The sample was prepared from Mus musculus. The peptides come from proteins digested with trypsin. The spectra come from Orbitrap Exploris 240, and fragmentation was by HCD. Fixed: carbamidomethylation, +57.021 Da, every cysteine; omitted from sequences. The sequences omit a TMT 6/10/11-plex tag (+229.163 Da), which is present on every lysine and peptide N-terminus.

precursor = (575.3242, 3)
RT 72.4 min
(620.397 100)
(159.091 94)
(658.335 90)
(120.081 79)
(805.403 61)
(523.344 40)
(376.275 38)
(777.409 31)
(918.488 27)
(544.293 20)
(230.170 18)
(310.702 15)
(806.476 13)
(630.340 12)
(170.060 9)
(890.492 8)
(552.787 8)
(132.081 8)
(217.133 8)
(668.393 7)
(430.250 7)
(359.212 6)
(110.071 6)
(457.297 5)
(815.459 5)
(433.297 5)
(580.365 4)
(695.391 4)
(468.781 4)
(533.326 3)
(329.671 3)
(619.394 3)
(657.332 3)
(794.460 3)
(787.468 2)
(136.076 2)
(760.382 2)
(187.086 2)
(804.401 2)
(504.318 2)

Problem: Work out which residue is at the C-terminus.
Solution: Lysine (K).

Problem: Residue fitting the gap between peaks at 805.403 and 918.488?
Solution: That is a gap of 113.085, so it matches leucine or isoleucine (L/I) (residue mass 113.084).

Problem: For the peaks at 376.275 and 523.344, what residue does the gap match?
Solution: Difference 147.069, in line with phenylalanine (F) (residue mass 147.068).

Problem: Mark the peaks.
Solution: 376.275 = y1 +K; 523.344 = y2 +F; 620.397 = y3 +P; 310.702 = y3++; 806.476 = y4 +W; 359.212 = b1 +E; 430.250 = b2 +A; 544.293 = b3 +N; 658.335 = b4 +N; 805.403 = b5 +F; 918.488 = b6 +L; 630.340 = a4; 777.409 = a5; 890.492 = a6; 120.081 = imm F; 159.091 = imm W; 230.170 = intact tag

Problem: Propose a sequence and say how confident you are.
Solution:
1. EANNFLWPFK, 0.99

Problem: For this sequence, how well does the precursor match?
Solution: The calculated m/z comes out at 575.3239, for an error of +0.5 ppm.